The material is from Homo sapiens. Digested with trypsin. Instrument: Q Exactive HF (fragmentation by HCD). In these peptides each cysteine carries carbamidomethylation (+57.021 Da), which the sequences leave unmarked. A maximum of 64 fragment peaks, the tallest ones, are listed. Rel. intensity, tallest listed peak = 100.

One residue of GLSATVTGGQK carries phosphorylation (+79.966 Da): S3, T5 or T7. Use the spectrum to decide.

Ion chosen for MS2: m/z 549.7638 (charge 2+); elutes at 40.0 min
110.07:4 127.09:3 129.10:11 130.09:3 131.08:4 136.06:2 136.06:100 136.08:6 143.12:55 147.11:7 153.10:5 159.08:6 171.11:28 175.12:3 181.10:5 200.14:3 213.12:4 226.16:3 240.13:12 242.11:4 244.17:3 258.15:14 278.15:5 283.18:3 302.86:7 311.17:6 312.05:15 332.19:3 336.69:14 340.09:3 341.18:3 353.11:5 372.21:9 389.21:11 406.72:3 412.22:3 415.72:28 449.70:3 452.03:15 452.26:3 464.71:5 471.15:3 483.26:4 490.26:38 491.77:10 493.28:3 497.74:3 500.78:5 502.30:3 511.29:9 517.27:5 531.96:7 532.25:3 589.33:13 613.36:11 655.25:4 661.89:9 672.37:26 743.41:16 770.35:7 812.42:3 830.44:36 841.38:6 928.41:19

The location is T5: GLSAT[Phospho]VTGGQK. Putting the modification on T5 matches y7 at 770.35 and y8 at 841.38; putting it on S3 does not. What is seen for y5 at 490.26 and y6 at 589.33 fits T5 and does not fit T7.

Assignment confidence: 99%
Peak labels: {"y1 +K": 147.11, "y3 +GQ": 332.19, "y4 +G": 389.21, "y5 +T": 490.26, "y6 +V": 589.33, "y7 +T[Phospho]": 770.35, "y8 +A": 841.38, "y9 +S": 928.41, "y9++": 464.71, "b2 +GL": 171.11, "b3 +S": 258.15, "y1-H2O": 129.10, "y1-NH3": 130.09, "y7-H3PO4": 672.37, "y7-H3PO4++": 336.69, "y8-H3PO4": 743.41, "y8-H3PO4++": 372.21, "y9-H3PO4": 830.44, "y9-H3PO4++": 415.72, "b2-H2O": 153.10, "b3-H2O": 240.13, "b4-H2O": 311.17, "b5-H3PO4": 412.22, "b6-H3PO4": 511.29, "a2": 143.12, "prec-H3PO4++": 500.78, "int(SA-CO)": 131.08, "int(SA)": 159.08, "int(SAT[Phospho])": 340.09}